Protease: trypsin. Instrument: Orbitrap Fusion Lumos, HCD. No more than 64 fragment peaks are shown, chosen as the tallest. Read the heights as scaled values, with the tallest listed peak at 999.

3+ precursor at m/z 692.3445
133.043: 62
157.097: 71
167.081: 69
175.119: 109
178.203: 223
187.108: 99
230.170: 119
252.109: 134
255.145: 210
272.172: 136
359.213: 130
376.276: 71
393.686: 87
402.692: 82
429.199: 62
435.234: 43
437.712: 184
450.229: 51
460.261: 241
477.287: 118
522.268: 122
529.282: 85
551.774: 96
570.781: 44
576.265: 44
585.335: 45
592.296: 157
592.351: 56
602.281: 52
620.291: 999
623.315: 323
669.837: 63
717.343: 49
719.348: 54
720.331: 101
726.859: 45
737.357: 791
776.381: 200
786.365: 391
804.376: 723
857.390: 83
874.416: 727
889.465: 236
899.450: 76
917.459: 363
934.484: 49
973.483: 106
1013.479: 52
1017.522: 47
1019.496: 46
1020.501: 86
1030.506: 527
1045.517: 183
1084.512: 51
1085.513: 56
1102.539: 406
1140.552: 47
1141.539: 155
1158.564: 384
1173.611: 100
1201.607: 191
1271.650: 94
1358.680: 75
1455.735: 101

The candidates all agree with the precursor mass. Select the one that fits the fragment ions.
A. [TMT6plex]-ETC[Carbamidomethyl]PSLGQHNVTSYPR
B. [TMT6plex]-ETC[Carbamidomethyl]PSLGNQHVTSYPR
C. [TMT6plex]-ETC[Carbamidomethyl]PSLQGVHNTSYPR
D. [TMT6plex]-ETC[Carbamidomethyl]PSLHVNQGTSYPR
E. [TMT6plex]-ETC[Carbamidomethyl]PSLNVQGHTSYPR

The answer is C.

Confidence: very strong, 99%
Interpreted peaks: 620.291 b3+ | 737.357 y6+ | 874.416 y7+ | 804.376 b5+ | 1030.506 y9+ | 1102.539 b8+ | 786.365 b5-H2O+ | 1158.564 y10+ | 917.459 b6+ | 623.315 y5+ | 460.261 b2+ | 889.465 a6+ | 255.145 y2-NH3+ | 776.381 a5+ | 1201.607 b9+ | 437.712 y7++ | 1045.517 b7+ | 592.296 a3+ | 1141.539 y10-NH3+ | 272.172 y2+ | 252.109 int(HN) | 359.213 b1+ | 522.268 y4+ | 230.170 tag ion | 175.119 y1+ | 973.483 y8+ | 1455.735 y13+ | 720.331 y6-NH3+ | 1173.611 a9+ | 1271.650 y11+ | 857.390 y7-NH3+ | 899.450 b6-H2O+ | 1358.680 y12+ | 157.097 int(GV) | 669.837 b10++ | 133.043 immonium C(cam) | 429.199 y7-NH3++ | 1085.513 b8-NH3+ | 719.348 y6-H2O+ | 602.281 b3-H2O+ | 1013.479 y9-NH3+ | 717.343 b4+ | 1017.522 a7+ | 1140.552 y10-H2O+ | 726.859 b11++ | 570.781 y10-H2O++ | 435.234 y3+